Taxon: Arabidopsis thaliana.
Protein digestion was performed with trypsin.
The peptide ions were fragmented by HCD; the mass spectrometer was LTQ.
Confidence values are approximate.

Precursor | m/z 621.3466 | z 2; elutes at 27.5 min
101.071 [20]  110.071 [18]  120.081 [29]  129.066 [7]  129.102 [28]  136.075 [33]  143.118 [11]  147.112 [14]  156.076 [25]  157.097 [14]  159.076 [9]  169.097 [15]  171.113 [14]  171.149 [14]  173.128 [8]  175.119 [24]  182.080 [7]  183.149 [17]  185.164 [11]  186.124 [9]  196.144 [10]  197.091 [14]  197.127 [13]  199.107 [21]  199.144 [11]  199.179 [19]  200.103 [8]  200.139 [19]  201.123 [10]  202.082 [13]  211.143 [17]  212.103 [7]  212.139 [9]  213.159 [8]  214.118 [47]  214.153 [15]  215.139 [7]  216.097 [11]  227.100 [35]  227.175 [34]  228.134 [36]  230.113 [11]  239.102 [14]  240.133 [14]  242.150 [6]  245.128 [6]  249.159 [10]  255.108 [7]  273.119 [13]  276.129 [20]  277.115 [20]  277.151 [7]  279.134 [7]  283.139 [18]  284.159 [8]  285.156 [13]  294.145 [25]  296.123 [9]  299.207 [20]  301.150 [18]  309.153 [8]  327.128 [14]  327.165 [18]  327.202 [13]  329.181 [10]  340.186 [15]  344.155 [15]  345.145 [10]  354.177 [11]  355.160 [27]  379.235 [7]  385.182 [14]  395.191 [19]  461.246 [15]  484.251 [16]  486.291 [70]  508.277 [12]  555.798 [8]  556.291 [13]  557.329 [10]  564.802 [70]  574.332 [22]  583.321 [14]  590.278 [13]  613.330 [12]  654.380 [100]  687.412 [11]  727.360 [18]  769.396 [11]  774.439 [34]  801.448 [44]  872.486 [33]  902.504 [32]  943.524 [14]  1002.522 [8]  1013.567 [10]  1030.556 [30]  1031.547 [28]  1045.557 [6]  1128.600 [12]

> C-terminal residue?
R, arginine.

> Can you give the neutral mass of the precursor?
Neutral mass: 1240.679 Da; formula: (m/z − 1.00728) × 2.

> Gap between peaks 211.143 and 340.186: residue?
The step is 129.043; glutamate (E) has residue mass 129.043 and matches it.

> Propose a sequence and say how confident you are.
IPEQSLLNTAR - confident

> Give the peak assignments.
175.12 → y1+
461.25 → y4+
574.33 → y5+
687.41 → y6+
774.44 → y7+
902.50 → y8+
1031.55 → y9+
1128.60 → y10+
564.80 → y10++
211.14 → b2+
340.19 → b3+
555.80 → y10-H2O++
556.29 → y10-NH3++
183.15 → a2+
101.07 → imm(Q)

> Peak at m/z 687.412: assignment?
The peak at m/z 687.412 is y6+: the last 6 residues (LLNTAR), charge 1+.

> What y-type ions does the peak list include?
y1, y4, y5, y6, y7, y8, y9 and y10.

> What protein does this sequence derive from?
Putative BPI/LBP family protein At1g04970 (At1g04970, Q9MAU5), residues 311 to 321 (shared; other genes: 3).